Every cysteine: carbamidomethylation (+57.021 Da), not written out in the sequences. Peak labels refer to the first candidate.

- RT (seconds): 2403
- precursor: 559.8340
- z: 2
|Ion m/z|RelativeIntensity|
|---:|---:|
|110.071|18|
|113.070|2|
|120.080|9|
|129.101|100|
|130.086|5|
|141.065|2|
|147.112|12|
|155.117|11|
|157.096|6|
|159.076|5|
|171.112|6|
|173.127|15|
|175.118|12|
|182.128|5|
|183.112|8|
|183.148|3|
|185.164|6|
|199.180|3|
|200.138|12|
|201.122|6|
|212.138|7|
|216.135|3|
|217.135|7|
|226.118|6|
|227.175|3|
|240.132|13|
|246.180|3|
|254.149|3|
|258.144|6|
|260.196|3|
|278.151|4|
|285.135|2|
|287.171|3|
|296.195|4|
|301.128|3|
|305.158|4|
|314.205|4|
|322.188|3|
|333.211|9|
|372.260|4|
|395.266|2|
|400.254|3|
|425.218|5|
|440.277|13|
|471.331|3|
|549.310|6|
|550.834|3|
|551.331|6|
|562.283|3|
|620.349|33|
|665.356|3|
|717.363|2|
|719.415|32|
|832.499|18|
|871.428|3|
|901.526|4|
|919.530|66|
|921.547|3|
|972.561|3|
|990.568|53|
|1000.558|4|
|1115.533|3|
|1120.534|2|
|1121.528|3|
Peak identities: 175.118 = y1 +R; 322.188 = y2 +F; 549.310 = y4 +NL; 620.349 = y5 +A; 719.415 = y6 +V; 832.499 = y7 +L; 919.530 = y8 +S; 990.568 = y9 +A; 200.138 = b2 +KA; 287.171 = b3 +S; 400.254 = b4 +L; 305.158 = y2-NH3; 901.526 = y8-H2O; 972.561 = y9-H2O; 182.128 = b2-H2O; 183.112 = b2-NH3; 372.260 = a4; 550.834 = p-H2O++; 141.065 = internal-AS-H2O; 159.076 = internal-AS; 171.112 = internal-VA; 173.127 = internal-SL-CO; 201.122 = internal-SL; 120.080 = imm. F
First choice: KASLVANLFR
Confidence in the match: 0.99
PTMs: none | Theoretical neutral mass: 1117.6608 Da | Precursor error: -6.5 ppm | Intensity explained: 51% | Cleavages seen: 8 of 9

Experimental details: The proteins underwent trypsin digestion. Fragmentation was carried out by HCD, with Orbitrap Exploris 480 as the instrument.